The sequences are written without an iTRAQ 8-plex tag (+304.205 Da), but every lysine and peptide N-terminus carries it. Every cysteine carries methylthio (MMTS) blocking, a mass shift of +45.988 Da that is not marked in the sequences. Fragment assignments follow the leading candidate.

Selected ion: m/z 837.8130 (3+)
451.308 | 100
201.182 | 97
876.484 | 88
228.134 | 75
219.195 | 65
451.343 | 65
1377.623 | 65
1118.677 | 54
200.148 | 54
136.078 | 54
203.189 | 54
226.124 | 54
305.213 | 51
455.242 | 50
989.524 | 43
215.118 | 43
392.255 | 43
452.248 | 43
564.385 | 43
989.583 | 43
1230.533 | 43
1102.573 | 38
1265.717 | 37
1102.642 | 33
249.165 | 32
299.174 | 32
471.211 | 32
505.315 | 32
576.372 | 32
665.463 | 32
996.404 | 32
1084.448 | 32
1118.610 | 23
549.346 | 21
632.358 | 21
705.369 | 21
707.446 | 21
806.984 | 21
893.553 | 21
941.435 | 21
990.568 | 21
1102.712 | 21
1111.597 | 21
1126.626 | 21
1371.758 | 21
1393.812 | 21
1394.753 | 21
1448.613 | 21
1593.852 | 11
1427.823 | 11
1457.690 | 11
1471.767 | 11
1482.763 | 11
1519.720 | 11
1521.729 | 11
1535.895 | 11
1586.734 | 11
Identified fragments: 876.48 is b(6) | 1118.68 is y(7) | 136.08 is imm. Y | 392.26 is b(1) | 989.58 is b(7) | 1265.72 is b(9) | 1102.64 is b(8) | 576.37 is b(3) | 665.46 is y(3) | 893.55 is y(5)
ID: SLAEGNLLYQPQLDTLK
Confidence: highly likely, 90%
Molecular formula: C99[13C]14H187N27[15N]2O34
Cleavages seen: 9 of 16
From protein: Vacuolar protein sorting-associated protein 37B (VPS37B, Q9H9H4)
Residues: 54-70
Order not shown by the fragments: L2-A3, E4-N6, P11-Q12, L13-D14, T15-K17

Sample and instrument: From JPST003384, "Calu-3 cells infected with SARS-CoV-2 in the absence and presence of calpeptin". The analysed material came from Homo sapiens. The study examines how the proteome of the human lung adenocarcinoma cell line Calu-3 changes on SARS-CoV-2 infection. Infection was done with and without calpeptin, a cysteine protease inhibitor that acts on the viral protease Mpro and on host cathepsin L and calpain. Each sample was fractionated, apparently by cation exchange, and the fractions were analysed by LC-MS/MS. The sample: strain: Calu-3; material: cells. The sample was digested using trypsin. MS used: TripleTOF 5600.